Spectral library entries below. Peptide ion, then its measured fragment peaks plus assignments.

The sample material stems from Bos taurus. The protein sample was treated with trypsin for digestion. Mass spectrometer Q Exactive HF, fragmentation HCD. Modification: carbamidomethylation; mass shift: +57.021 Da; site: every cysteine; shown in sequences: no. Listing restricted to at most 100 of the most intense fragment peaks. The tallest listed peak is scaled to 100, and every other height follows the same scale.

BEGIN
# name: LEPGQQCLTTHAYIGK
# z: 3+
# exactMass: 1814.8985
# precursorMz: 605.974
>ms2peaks
110.071 ... 28 = immonium H, 120.081 ... 8, 129.102 ... 12 = y1-18, 130.084 ... 4 = y1-17, 136.076 ... 7 = immonium Y, 147.113 ... 9 = y1, 155.082 ... 9, 155.118 ... 49,
156.119 ... 4, 173.091 ... 5, 175.119 ... 31, 183.112 ... 4, 183.150 ... 8, 186.087 ... 5, 186.122 ... 4 = y2-18, 195.088 ... 10,
200.139 ... 5, 201.087 ... 5, 203.067 ... 4, 203.121 ... 100, 204.132 ... 18 = y2, 211.143 ... 4, 212.139 ... 10, 215.139 ... 41 = a2,
231.116 ... 31, 233.095 ... 4, 243.134 ... 18 = b2, 249.159 ... 4, 261.090 ... 13, 283.141 ... 11 = internal PGQ, 304.158 ... 5, 317.218 ... 9 = y3,
332.125 ... 8, 344.687 ... 4 = y6^2+, 360.159 ... 12, 375.199 ... 8, 395.134 ... 4, 411.197 ... 7 = internal PGQQ, 431.191 ... 6, 480.282 ... 8 = y4,
485.244 ... 4, 486.228 ... 4, 490.294 ... 5, 498.239 ... 5, 503.255 ... 19, 512.236 ... 12, 519.585 ... 4, 525.262 ... 22 = b5,
539.242 ... 5, 547.754 ... 19, 551.318 ... 8 = y5, 571.225 ... 5 = internal PGQQC, 588.282 ... 5, 596.804 ... 4, 615.292 ... 7, 629.287 ... 11,
629.778 ... 4, 632.297 ... 29, 637.317 ... 4 = y11-18^2+, 637.812 ... 7 = y11-17^2+, 643.337 ... 4, 656.375 ... 7, 682.307 ... 5, 684.311 ... 6 = internal PGQQCL,
688.378 ... 8 = y6, 701.839 ... 5 = y12-17^2+, 704.366 ... 5, 717.357 ... 5, 738.868 ... 11 = y13^2+, 757.387 ... 5, 769.457 ... 11, 779.366 ... 48,
781.384 ... 5, 787.391 ... 17 = y14^2+, 789.423 ... 8 = y7, 804.407 ... 4, 830.441 ... 4, 834.454 ... 6, 850.403 ... 59, 852.398 ... 6,
870.462 ... 4, 882.529 ... 4, 890.469 ... 10 = y8, 901.472 ... 4, 933.453 ... 4, 934.452 ... 5, 935.461 ... 9, 961.431 ... 9,
965.455 ... 4, 979.443 ... 91, 983.546 ... 5, 1003.560 ... 5 = y9, 1015.529 ... 6, 1016.519 ... 5, 1047.529 ... 4, 1072.550 ... 15,
1110.486 ... 17, 1163.601 ... 6 = y10, 1257.559 ... 5, 1265.591 ... 5 = b11
END
P(correct): 0.99

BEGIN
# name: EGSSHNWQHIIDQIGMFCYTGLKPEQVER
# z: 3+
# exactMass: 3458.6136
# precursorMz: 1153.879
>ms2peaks
110.071 ... 17 = immonium H, 120.080 ... 10 = immonium F, 129.101 ... 13, 136.075 ... 9 = immonium Y, 147.112 ... 12, 175.118 ... 22 = y1, 227.490 ... 13, 234.144 ... 18,
244.094 ... 11 = internal DQ, 267.108 ... 22, 286.139 ... 13, 305.183 ... 9, 357.173 ... 9 = internal IDQ, 366.178 ... 22, 372.147 ... 9, 406.228 ... 9,
437.213 ... 36, 493.258 ... 13, 498.193 ... 10 = b5, 531.285 ... 10 = y4, 532.220 ... 14 = b9^2+, 536.281 ... 24, 550.281 ... 10, 578.818 ... 9 = y10^2+,
588.763 ... 10 = b10^2+, 607.302 ... 24, 612.238 ... 15 = b6, 665.323 ... 21, 693.812 ... 9 = b12-18^2+, 694.331 ... 34, 702.815 ... 19 = b12^2+, 740.358 ... 12 = y12^2+,
744.352 ... 10, 752.862 ... 16, 757.382 ... 100 = y6, 766.844 ... 36 = b13^2+, 779.365 ... 23, 780.347 ... 12, 798.316 ... 12 = b7, 805.371 ... 10,
813.901 ... 15 = y13^2+, 822.409 ... 11, 823.391 ... 10 = b14^2+, 826.414 ... 13, 843.397 ... 14 = b15-17^2+, 850.401 ... 62, 879.413 ... 10 = y14^2+, 885.479 ... 34 = y7,
907.934 ... 14 = y15^2+, 908.409 ... 13 = b16-18^2+, 917.920 ... 11, 926.367 ... 25 = b8, 936.426 ... 21, 963.486 ... 41, 1020.505 ... 51, 1021.494 ... 16,
1028.490 ... 14 = y17^2+, 1045.453 ... 12, 1051.465 ... 12, 1055.579 ... 47 = y9, 1063.430 ... 21 = b9, 1107.510 ... 10, 1133.584 ... 26, 1136.540 ... 13,
1138.486 ... 28, 1142.204 ... 10, 1142.549 ... 34 = y19^2+, 1145.555 ... 12, 1147.880 ... 27 = precursor-18^3+, 1155.536 ... 15, 1156.630 ... 38 = y10, 1158.565 ... 10,
1176.509 ... 25 = b10, 1225.524 ... 27, 1226.548 ... 11, 1231.582 ... 10, 1248.613 ... 20, 1267.622 ... 23 = y21^2+, 1289.605 ... 19 = b11, 1319.687 ... 30 = y11,
1322.595 ... 10, 1323.622 ... 10, 1332.634 ... 11, 1339.555 ... 31, 1340.600 ... 18, 1376.682 ... 14, 1404.639 ... 14 = b12, 1452.659 ... 17,
1479.721 ... 31 = y12, 1481.769 ... 17, 1504.740 ... 20, 1532.693 ... 15 = b13, 1533.718 ... 9, 1567.675 ... 25, 1626.786 ... 25 = y13, 1737.796 ... 14,
1808.840 ... 11, 1814.887 ... 31 = y15, 1815.848 ... 26 = b16-18, 1816.877 ... 14
END
P(correct): 0.99

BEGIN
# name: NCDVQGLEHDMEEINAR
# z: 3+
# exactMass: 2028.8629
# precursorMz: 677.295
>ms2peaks
110.071 ... 30 = immonium H, 115.049 ... 7, 120.080 ... 8, 129.102 ... 12, 131.081 ... 6, 132.076 ... 19, 136.076 ... 25, 147.111 ... 9,
157.060 ... 9, 158.092 ... 7 = y1-17, 159.075 ... 7, 159.091 ... 40, 169.096 ... 6, 169.132 ... 6, 171.112 ... 7, 173.128 ... 6,
174.087 ... 20, 175.119 ... 40 = y1, 185.164 ... 7, 187.108 ... 15, 187.143 ... 8, 201.124 ... 8, 202.082 ... 15, 213.088 ... 7,
215.102 ... 18, 215.141 ... 6, 227.497 ... 9, 228.135 ... 7, 233.094 ... 6, 250.120 ... 8, 253.094 ... 7, 275.080 ... 19 = b2,
278.114 ... 37, 285.088 ... 6, 302.112 ... 6, 309.156 ... 12, 330.131 ... 6, 347.201 ... 6, 350.218 ... 6, 373.079 ... 6 = b3-17,
388.157 ... 6, 390.104 ... 11 = b3, 393.179 ... 8, 460.286 ... 12, 473.283 ... 10 = y4, 508.285 ... 10, 543.266 ... 6, 557.747 ... 21 = y9^2+,
561.818 ... 6, 589.328 ... 14, 602.329 ... 12 = y5, 610.344 ... 10, 621.378 ... 14, 622.269 ... 7 = y10^2+, 660.355 ... 34, 661.327 ... 19,
707.321 ... 32 = y12^2+, 715.896 ... 16, 731.370 ... 13 = y6, 734.450 ... 9, 753.398 ... 16, 754.344 ... 7, 762.351 ... 16 = y13-18^2+, 762.837 ... 41 = y13-17^2+,
764.422 ... 100, 775.390 ... 16, 820.891 ... 9 = y14^2+, 821.386 ... 11 = y14^2+ iso1, 830.425 ... 6, 848.498 ... 8, 849.407 ... 15, 852.441 ... 8,
862.412 ... 22 = y7, 871.411 ... 8, 872.491 ... 31, 873.506 ... 12, 878.403 ... 12 = y15^2+, 886.564 ... 15, 890.422 ... 28, 941.502 ... 10,
962.495 ... 12, 963.473 ... 8, 977.430 ... 31 = y8, 980.504 ... 6, 981.510 ... 8, 985.577 ... 15, 999.473 ... 6, 1001.457 ... 9,
1012.545 ... 6, 1018.480 ... 8, 1056.489 ... 8, 1114.491 ... 23 = y9, 1115.480 ... 12, 1219.687 ... 18, 1243.530 ... 14 = y10, 1333.720 ... 7,
1413.628 ... 10 = y12, 1414.652 ... 7, 1430.766 ... 8, 1505.774 ... 7
END
P(correct): 0.99

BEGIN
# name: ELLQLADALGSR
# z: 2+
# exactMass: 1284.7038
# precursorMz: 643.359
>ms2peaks
110.071 ... 18, 120.081 ... 11, 129.102 ... 14, 130.085 ... 6, 133.042 ... 6, 136.075 ... 9, 147.113 ... 18, 157.132 ... 5,
159.091 ... 5, 167.081 ... 7, 172.072 ... 6, 173.128 ... 100, 175.119 ... 16 = y1, 183.113 ... 11, 183.149 ... 6, 185.093 ... 7,
186.125 ... 5, 187.144 ... 9, 197.128 ... 15, 201.123 ... 100, 211.145 ... 6, 214.156 ... 7, 215.139 ... 56 = a2, 217.136 ... 7,
225.099 ... 6, 225.125 ... 11 = b2-18, 226.119 ... 12, 227.485 ... 6, 229.118 ... 10, 230.116 ... 7, 233.096 ... 12, 242.150 ... 28 = internal ALG,
243.082 ... 6, 243.133 ... 60 = b2, 245.078 ... 5, 245.129 ... 7 = y2-17, 246.096 ... 8, 246.129 ... 7, 251.151 ... 7, 255.109 ... 6,
258.146 ... 6 = internal LGS, 260.196 ... 12, 261.092 ... 6, 262.153 ... 5 = y2, 270.146 ... 6, 296.197 ... 12, 300.155 ... 5 = internal LAD, 310.213 ... 5,
312.153 ... 6, 319.174 ... 9 = y3, 330.166 ... 22, 338.181 ... 7, 339.205 ... 8, 355.232 ... 6 = internal LLQ, 356.215 ... 5 = b3, 357.121 ... 7,
397.255 ... 17, 456.748 ... 7 = y9-18^2+, 466.269 ... 8 = b4-18, 469.273 ... 11, 484.286 ... 31 = b4, 485.297 ... 9, 488.318 ... 6, 497.181 ... 5,
503.293 ... 28 = y5, 515.194 ... 5, 597.369 ... 15 = b5, 601.407 ... 8, 618.320 ... 21 = y6, 672.446 ... 11, 678.352 ... 5, 689.355 ... 55 = y7,
692.304 ... 5, 694.350 ... 5, 708.402 ... 8, 710.316 ... 5, 725.431 ... 15, 785.527 ... 12, 799.393 ... 5, 802.439 ... 55 = y8,
816.409 ... 10, 823.393 ... 13, 835.430 ... 21, 840.458 ... 31, 842.441 ... 5, 913.470 ... 18 = y9-17, 914.580 ... 15, 915.553 ... 6,
930.499 ... 32 = y9, 951.487 ... 10, 969.497 ... 50, 1042.619 ... 6, 1043.587 ... 16 = y10, 1076.573 ... 6, 1081.572 ... 5, 1082.578 ... 37,
1084.594 ... 7, 1183.637 ... 10, 1184.618 ... 9, 1240.653 ... 21
END
P(correct): 0.99

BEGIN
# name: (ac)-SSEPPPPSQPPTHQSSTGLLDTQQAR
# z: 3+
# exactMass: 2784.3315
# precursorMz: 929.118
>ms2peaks
110.071 ... 14 = immonium H, 120.080 ... 15, 126.054 ... 15, 147.112 ... 11, 167.118 ... 17, 171.077 ... 7, 175.118 ... 32 = y1, 181.060 ... 16,
195.114 ... 27, 199.071 ... 42 = b2-18, 200.396 ... 8, 201.124 ... 17, 204.089 ... 8, 212.105 ... 6, 217.083 ... 16 = b2, 218.482 ... 7,
227.484 ... 27, 231.115 ... 7, 242.149 ... 8, 310.102 ... 18, 318.130 ... 9 = a3, 328.112 ... 28 = b3-18, 330.181 ... 10, 332.159 ... 8,
337.186 ... 8, 346.123 ... 18 = b3, 403.198 ... 13, 410.202 ... 12 = internal PPSQ, 431.231 ... 9, 433.239 ... 11, 485.741 ... 10, 490.241 ... 11,
502.265 ... 14 = y4, 507.254 ... 20 = internal PPPSQ, 509.756 ... 7, 518.760 ... 7, 520.272 ... 22, 534.268 ... 12, 558.274 ... 11, 582.791 ... 16,
583.296 ... 16, 603.327 ... 36 = y5, 604.315 ... 28, 624.308 ... 7, 626.301 ... 9, 626.819 ... 8, 644.313 ... 9, 711.352 ... 10,
718.344 ... 23 = y6, 719.362 ... 12, 743.360 ... 10, 744.032 ... 14, 748.870 ... 8, 749.373 ... 25, 771.876 ... 10, 776.058 ... 16,
781.728 ... 31, 808.411 ... 15, 814.082 ... 46 = y23^3+, 814.411 ... 100 = y7-17, 831.434 ... 24 = y7, 833.398 ... 65, 854.365 ... 9, 881.442 ... 17,
897.458 ... 14, 899.437 ... 10, 902.380 ... 12, 911.462 ... 22, 918.963 ... 53 = y17^2+, 920.428 ... 36, 921.445 ... 14, 966.001 ... 9,
1001.533 ... 27 = y9, 1036.519 ... 12, 1075.036 ... 27 = y20^2+, 1093.521 ... 42, 1102.581 ... 18 = y10, 1115.046 ... 12 = y21-17^2+, 1123.566 ... 94 = y21^2+, 1150.539 ... 68,
1172.090 ... 67 = y22^2+, 1189.627 ... 16 = y11, 1190.608 ... 11, 1220.627 ... 45 = y23^2+, 1221.109 ... 67, 1222.130 ... 18, 1245.612 ... 9, 1251.579 ... 37,
1276.630 ... 39 = y12, 1277.657 ... 23, 1338.620 ... 52, 1409.671 ... 17, 1836.931 ... 21 = y17, 1838.893 ... 14
END
P(correct): 0.99